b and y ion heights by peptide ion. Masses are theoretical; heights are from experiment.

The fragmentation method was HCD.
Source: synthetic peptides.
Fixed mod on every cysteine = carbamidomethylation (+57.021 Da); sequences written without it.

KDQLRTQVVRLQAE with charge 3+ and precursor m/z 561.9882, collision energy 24
148.060	17	y1
219.098	6	y2
244.129	5	b2
321.190	2	b5++
435.743	3	b7++
485.272	4	b4
485.277	4	b8++
600.346	4	y10++
612.862	1	b10++
616.341	2	y5
656.888	9	y11++
669.404	2	b11++
715.410	4	y6
720.918	31	y12++
733.434	4	b12++
768.952	7	b13++
778.431	100	y13++
814.478	2	y7

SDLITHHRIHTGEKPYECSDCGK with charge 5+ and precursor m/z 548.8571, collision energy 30
147.113	56	y1
203.066	69	b2
204.134	16	y2
316.150	16	b3
364.165	53	y3
558.210	19	y9++
566.224	30	y5
646.293	16	y16+++
691.979	67	y17+++
726.255	24	y6
737.665	56	y18+++
771.348	100	y19+++
855.297	18	y7

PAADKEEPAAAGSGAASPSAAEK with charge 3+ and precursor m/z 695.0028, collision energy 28
147.113	22	y1
169.097	33	b2
240.134	19	b3
276.155	8	y2
355.161	10	b4
455.219	28	b9++
490.738	73	b10++
516.751	10	y12++
526.256	58	b11++
554.767	25	b12++
587.789	26	y14++
598.283	22	b13++
602.314	48	y6
626.794	31	b14++
662.312	31	b15++
671.833	9	y16++
689.346	100	y7
741.341	31	b7
741.347	31	b17++
760.384	72	y8
831.421	41	y9
888.442	70	y10
909.431	17	b9
957.956	17	y21++
975.474	29	y11
980.468	30	b10
993.474	17	y22++
1032.496	43	y12
1051.505	19	b11
1103.533	16	y13
1108.527	12	b12
1174.570	11	y14

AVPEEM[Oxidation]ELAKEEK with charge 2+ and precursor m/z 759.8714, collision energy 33
147.113	5	y1
171.113	6	b2
268.166	1	b3
276.155	9	y2
405.198	5	y3
497.250	1	y8++
533.293	7	y4
561.771	4	y9++
604.330	8	y5
626.292	3	y10++
674.819	100	y11++
717.414	6	y6
724.353	2	y12++
846.457	5	y7
993.492	4	y8
1122.535	8	y9
1251.577	4	y10
1348.630	10	y11

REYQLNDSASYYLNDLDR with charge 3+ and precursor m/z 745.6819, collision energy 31
175.119	18	y1
286.151	3	b2
289.140	3	b4++
290.146	7	y2
345.682	2	b5++
373.196	1	y6++
402.704	3	b6++
403.230	16	y3
449.214	7	b3
454.727	4	y7++
460.217	10	b7++
503.733	10	b8++
518.257	14	y4
536.259	1	y8++
539.252	2	b9++
577.273	28	b4
582.768	5	b10++
632.300	58	y5
690.357	24	b5
745.384	100	y6
804.400	9	b6
908.447	60	y7
919.427	18	b7
1006.459	9	b8
1071.510	18	y8
1077.496	11	b9
1158.543	23	y9
1164.528	14	b10
1229.580	5	y10
1316.612	2	y11
1327.591	14	b11
1490.655	3	b12

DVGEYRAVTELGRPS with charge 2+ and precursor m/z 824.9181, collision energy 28
106.050	1	y1
203.103	13	y2
215.103	4	b2
272.124	2	b3
401.167	2	b4
416.225	2	y4
529.309	13	y5
564.230	1	b5
624.838	33	y11++
658.352	2	y6
720.331	4	b6
723.870	45	b13++
759.400	6	y7
767.405	100	y14++
858.468	3	y8
890.437	2	b8
929.505	6	y9
1120.527	9	b10
1233.611	2	b11
1290.632	1	b12

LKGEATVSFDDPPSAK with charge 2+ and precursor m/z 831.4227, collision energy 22
147.113	1	y1
218.150	1	y2
242.186	7	b2
305.182	1	y3
402.235	1	y4
428.250	3	b4
499.287	100	y5
600.335	3	b6
614.314	8	y6
699.404	10	b7
710.833	1	y14++
729.341	1	y7
758.370	1	b15++
774.881	4	y15++
786.436	3	b8
876.410	3	y8
933.504	2	b9
963.442	12	y9
1048.531	7	b10
1062.510	4	y10
1163.558	83	y11
1234.595	4	y12
1363.638	1	y13
1420.659	10	y14
1515.733	1	b15

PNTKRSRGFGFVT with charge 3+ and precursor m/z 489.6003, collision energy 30
120.066	30	y1
212.103	1	b2
219.134	3	y2
313.151	1	b3
420.744	1	b7++
441.246	1	b4
551.299	11	b10++
577.825	1	y10++
624.833	100	b11++
628.349	4	y11++
674.368	47	b12++
684.379	1	b6
685.370	7	y12++